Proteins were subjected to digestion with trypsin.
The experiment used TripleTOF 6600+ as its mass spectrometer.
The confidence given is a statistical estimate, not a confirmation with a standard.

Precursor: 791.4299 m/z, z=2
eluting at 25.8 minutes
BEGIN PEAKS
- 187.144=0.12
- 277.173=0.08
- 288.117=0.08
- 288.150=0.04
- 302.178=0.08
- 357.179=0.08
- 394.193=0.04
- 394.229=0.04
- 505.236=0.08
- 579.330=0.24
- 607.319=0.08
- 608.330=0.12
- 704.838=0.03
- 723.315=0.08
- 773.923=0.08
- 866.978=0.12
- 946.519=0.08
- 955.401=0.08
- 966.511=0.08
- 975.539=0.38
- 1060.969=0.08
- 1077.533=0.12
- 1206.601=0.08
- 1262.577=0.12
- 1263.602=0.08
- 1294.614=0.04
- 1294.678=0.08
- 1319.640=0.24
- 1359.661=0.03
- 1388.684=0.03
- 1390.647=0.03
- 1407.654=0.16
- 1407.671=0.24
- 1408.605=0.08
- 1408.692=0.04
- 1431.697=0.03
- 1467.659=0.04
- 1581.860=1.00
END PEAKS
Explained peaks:
ion	m/z
precursor+	1581.86
y8+	975.54
b9-H2O+	1077.53
b3+	357.18
b5+	607.32
b11+	1294.68
ID: VEQLHPFPFAQLR
Confidence: fairly confident
Modifications: none | Chemical formula: C75H112N20O18 | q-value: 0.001 | Neutral mass: 1580.845 Da | Residues the ladder does not order: V1-Q3, L4-H5, P6-Q11, L12-R13